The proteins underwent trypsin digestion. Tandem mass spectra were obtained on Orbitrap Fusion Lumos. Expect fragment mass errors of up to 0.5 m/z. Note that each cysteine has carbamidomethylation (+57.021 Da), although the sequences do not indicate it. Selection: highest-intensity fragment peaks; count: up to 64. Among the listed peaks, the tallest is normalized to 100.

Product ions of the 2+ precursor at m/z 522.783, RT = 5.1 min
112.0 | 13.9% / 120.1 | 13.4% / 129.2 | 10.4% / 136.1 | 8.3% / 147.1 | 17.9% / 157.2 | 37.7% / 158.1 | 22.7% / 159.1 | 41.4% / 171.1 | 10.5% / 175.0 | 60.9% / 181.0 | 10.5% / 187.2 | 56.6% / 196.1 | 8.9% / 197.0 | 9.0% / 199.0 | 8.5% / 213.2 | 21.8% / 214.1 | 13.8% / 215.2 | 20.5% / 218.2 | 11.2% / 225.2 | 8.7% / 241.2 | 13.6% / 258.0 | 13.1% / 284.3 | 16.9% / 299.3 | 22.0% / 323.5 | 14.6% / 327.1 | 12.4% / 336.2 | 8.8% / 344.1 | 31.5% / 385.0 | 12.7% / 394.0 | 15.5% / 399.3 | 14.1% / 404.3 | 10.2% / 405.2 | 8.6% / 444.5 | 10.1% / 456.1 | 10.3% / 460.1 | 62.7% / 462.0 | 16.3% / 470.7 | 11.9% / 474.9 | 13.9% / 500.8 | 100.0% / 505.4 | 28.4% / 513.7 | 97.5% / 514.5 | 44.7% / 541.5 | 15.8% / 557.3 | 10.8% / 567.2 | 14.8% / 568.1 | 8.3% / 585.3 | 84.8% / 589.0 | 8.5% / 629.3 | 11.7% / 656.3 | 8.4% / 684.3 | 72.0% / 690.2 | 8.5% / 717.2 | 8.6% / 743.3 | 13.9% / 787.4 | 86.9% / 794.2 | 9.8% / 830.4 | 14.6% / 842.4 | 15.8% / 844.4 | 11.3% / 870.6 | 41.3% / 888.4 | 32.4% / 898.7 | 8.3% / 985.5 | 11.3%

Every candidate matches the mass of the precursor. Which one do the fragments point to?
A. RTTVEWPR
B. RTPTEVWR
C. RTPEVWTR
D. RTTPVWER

B: RTPTEVWR. The number of matched b and y ions is 8 for A, 13 for B, 10 for C and 10 for D.

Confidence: near certain
Matched peaks: 129.2 is a_1, 157.2 is y_1-H2O, 159.1 is imm(W), 175.0 is y_1, 241.2 is b_2-NH3, 258.0 is b_2, 327.1 is a_3, 456.1 is b_4, 460.1 is y_3, 513.7 is parent-H2O++, 567.2 is b_5-H2O, 585.3 is b_5, 684.3 is b_6, 690.2 is y_5, 787.4 is y_6, 870.6 is b_7, 888.4 is y_7